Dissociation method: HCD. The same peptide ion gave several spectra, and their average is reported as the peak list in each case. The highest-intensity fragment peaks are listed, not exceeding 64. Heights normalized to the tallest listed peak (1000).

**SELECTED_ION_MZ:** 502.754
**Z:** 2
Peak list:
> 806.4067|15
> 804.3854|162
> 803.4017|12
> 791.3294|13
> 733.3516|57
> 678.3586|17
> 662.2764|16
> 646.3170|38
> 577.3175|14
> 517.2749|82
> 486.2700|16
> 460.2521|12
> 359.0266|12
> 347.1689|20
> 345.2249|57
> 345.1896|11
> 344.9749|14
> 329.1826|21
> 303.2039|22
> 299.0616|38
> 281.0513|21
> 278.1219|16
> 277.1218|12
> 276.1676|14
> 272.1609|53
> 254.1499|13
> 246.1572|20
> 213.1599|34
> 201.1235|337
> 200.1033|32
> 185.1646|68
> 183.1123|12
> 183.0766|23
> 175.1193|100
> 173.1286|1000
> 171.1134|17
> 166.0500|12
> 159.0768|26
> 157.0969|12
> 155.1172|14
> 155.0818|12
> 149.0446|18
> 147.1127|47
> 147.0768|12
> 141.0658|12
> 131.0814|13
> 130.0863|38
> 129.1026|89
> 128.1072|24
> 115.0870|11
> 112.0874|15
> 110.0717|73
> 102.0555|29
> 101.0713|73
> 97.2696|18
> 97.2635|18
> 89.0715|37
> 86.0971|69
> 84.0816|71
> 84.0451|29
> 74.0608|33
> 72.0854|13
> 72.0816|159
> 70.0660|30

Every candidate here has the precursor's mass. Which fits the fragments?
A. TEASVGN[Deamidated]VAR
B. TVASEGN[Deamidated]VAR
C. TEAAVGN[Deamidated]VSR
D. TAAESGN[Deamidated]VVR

Choose B, TVASEGN[Deamidated]VAR. b and y ions matched to peaks: 5 for A, 10 for B, 1 for C and 1 for D.

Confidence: 0.99
Fragment assignments: a2 = 173.1286, b2 = 201.1235, y8 = 804.3854, imm V = 72.0816, y1 = 175.1193, y5 = 517.2749, y7 = 733.3516, y3 = 345.2249, b3 = 272.1609, y6 = 646.3170, a1 = 74.0608, imm E-H2O = 84.0451, imm E = 102.0555, AS internal = 159.0768, y2 = 246.1572, VA internal = 171.1134, imm R-NH3 = 112.0874, AS-CO internal = 131.0814, b3-H2O = 254.1499, y4 = 460.2521, b2-H2O = 183.1123, AS-H2O internal = 141.0658